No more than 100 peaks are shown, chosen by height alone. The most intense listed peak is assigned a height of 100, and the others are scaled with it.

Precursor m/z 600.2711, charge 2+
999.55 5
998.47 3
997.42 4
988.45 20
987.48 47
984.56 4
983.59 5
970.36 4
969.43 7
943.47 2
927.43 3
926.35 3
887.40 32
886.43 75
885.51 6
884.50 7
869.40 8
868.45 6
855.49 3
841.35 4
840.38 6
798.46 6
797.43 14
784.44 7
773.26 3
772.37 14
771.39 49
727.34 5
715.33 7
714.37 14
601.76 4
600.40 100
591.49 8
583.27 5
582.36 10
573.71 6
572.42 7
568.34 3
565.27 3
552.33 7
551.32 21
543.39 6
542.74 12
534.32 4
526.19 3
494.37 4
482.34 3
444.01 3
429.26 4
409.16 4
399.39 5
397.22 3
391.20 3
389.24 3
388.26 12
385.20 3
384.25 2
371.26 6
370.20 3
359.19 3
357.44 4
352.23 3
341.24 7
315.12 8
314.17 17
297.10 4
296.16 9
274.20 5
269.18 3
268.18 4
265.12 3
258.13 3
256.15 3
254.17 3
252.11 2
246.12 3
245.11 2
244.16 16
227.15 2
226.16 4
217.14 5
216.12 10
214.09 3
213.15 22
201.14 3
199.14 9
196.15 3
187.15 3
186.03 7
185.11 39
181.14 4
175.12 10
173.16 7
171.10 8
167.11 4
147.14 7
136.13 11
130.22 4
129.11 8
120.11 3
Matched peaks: 175.12 (y1+ +R) | 274.20 (y2+ +V) | 388.26 (y3+ +N) | 551.32 (y4+ +Y) | 714.37 (y5+ +Y) | 771.39 (y6+ +G) | 886.43 (y7+ +N(+0.98)) | 987.48 (y8+ +T) | 542.74 (y9++ +P) | 213.15 (b2+ +DP) | 314.17 (b3+ +T) | 429.26 (b4+ +N(+0.98)) | 926.35 (b8+) | 256.15 (y2-H2O+) | 370.20 (y3-H2O+) | 371.26 (y3-NH3+) | 868.45 (y7-H2O+) | 869.40 (y7-NH3+) | 969.43 (y8-H2O+) | 296.16 (b3-H2O+) | 185.11 (a2+) | 997.42 (a9+) | 591.49 (precursor-H2O++) | 136.13 (Imm-Y) | 389.24 (y3+ isotope) | 552.33 (y4+ isotope) | 715.33 (y5+ isotope) | 772.37 (y6+ isotope) | 887.40 (y7+ isotope) | 988.45 (y8+ isotope)
Proposed sequence: DPTN(+0.98)GYYNVR (very strong)
PTMs: deamidation on N4 | Calculated mass: 1198.5255 Da | Mass error: +1.8 ppm | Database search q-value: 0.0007 | Protein's organism: Mus musculus | Measured neutral mass: 1198.528 Da | Residues the ladder does not order: none

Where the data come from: The origin of the sample is Mus musculus. Proteins were digested with trypsin. MS instrument: Orbitrap Fusion Lumos | fragmentation: HCD. Expect fragment mass errors of up to 0.5 m/z.